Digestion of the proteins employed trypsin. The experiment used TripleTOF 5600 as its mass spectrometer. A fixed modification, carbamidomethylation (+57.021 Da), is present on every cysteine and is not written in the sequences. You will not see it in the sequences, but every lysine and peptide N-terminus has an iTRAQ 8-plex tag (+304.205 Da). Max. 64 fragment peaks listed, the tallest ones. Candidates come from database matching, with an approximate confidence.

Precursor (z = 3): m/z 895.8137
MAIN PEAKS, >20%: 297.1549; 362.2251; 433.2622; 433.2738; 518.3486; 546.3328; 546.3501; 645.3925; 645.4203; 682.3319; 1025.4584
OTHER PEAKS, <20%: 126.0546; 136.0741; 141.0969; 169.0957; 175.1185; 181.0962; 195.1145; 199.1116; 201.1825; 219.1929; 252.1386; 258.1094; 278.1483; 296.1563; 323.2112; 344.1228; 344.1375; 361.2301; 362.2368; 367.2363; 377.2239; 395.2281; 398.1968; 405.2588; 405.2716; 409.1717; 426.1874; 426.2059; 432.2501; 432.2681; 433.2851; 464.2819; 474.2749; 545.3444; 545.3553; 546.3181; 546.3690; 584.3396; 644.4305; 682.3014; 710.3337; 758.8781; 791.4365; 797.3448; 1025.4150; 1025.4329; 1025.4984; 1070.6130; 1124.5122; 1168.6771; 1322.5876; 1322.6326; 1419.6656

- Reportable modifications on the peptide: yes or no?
  No, there is none to report.

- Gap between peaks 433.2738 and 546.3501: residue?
  The interval measures 113.0763 and matches leucine or isoleucine (L/I), residue mass 113.0841.

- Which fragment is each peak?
  175.1185 (y1 +R); 682.3319 (y5); 797.3448 (y6 +D); 1025.4584 (y8 +PM); 1124.5122 (y9 +V); 1322.6326 (y11 +PT); 1419.6656 (y12 +P); 710.3337 (y12(2+)); 758.8781 (y13(2+) +P); 362.2368 (b1 +G); 433.2738 (b2 +A); 546.3501 (b3 +I); 645.4203 (b4 +V); 1070.6130 (b8); 405.2716 (a2); 169.0957 (PA internal); 195.1145 (PP internal); 258.1094 (QE internal); 297.1549 (PAQ internal); 395.2281 (PPTV internal); 136.0741 (Y immonium)

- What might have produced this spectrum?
  GAIVPAQEVPPPTVPMDYSWAR
Confidence: 0.99